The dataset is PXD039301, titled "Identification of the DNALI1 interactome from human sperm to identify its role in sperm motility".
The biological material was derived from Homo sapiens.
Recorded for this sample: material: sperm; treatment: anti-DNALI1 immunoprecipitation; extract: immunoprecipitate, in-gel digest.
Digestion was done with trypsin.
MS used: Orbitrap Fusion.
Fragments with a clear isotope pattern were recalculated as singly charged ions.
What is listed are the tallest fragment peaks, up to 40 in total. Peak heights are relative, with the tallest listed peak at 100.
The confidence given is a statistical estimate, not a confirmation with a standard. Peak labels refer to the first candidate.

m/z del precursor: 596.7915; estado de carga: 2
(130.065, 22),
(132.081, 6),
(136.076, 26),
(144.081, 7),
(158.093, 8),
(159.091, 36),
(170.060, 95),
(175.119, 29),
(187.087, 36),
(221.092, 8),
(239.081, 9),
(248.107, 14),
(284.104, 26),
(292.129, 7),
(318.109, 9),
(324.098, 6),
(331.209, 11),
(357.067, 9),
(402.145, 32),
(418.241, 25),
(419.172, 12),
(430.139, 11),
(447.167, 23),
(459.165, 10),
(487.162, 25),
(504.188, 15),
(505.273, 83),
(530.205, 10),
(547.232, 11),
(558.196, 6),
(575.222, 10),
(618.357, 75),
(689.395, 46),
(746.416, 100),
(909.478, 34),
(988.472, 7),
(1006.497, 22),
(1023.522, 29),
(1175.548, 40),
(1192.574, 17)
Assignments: 136.076: immonium Y, 158.093: y1-NH3, 159.091: immonium W, 175.119: y1, 221.092: YG internal, 284.104: b2, 292.129: YGA internal, 318.109: N[Ammonia-loss]YG internal, 331.209: y3, 418.241: y4, 419.172: a3, 430.139: b3-NH3, 447.167: b3, 487.162: b4-NH3, 504.188: b4, 505.273: y5, 547.232: a5, 558.196: b5-NH3, 575.222: b5, 618.357: y6, 689.395: y7, 746.416: y8, 909.478: y9, 1006.497: y10, 1192.574: p
Candidates, best first: {"WN[Ammonia-loss]YGALSSGVR": 0.75}
Neutral mass: 1191.568 Da